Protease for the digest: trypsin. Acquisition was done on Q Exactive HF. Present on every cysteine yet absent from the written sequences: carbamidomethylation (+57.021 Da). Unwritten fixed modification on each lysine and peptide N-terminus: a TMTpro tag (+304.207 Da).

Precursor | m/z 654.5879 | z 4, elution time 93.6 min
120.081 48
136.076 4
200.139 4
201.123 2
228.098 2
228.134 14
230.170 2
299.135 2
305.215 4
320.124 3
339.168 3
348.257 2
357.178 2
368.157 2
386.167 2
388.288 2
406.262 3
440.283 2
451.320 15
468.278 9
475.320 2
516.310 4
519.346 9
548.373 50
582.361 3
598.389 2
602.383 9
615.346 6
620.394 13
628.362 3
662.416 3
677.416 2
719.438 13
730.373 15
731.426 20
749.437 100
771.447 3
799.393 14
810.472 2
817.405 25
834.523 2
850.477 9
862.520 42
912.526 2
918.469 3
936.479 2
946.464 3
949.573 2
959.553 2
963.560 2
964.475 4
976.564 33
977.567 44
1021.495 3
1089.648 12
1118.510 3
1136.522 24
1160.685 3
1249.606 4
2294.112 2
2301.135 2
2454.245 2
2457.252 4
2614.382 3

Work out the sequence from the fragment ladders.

The uncharged mass of the precursor at m/z 654.5879 (4+) is 2614.322 Da.

y ladder, starting at 19.018 for water plus a proton, read from the C-terminus:
y1 451.320: +432.302 = K(+304.21)
y2 548.373: +97.053 = P
y3 662.416: +114.043 = N
y4 719.438: +57.022 = G
y5 850.477: +131.039 = M
y6 963.560: +113.083 = L/I
Interval from the last y ion to the full peptide (MH+): 1651.77 = a stretch that the mass alone does not identify

b series from the N-terminal end, starting value H+ (1.007):
b1 468.278: +467.271 = Y with the terminal +304.21
b2 615.346: +147.068 = F
b3 730.373: +115.027 = D
b4 817.405: +87.032 = S
b5 964.475: +147.070 = F
b6 1021.495: +57.020 = G
b7 1136.522: +115.027 = D
b8 1249.606: +113.084 = L/I

Across the two ladders, b 1249.606 to the complement of y 963.560: 403.17 = a stretch that the mass alone does not identify

So far the sequence reads YFDSFGDL<403.17>LMGNPK, with masses in place of the unread parts. L = Leu or Ile.

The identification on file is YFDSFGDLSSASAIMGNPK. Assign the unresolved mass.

The gap of 403.17 is SSASA, calculated 403.170.
Whole peptide: calculated 2614.323 Da, measured 2614.322.

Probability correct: 0.99
Assignments: immonium F (120.08); immonium Y (136.08); int. LS (201.12); cleaved tag (305.22); int. FGD (320.12); a1 (440.28); y1 (451.32); b1 (468.28); y2 (548.37); b2 (615.35); y3 (662.42); y4 (719.44); b3 (730.37); b4-18 (799.39); b4 (817.41); y5 (850.48); a5 (936.48); b5-18 (946.46); y6 (963.56); b5 (964.48); b6 (1021.50); b7-18 (1118.51); b7 (1136.52); b8 (1249.61)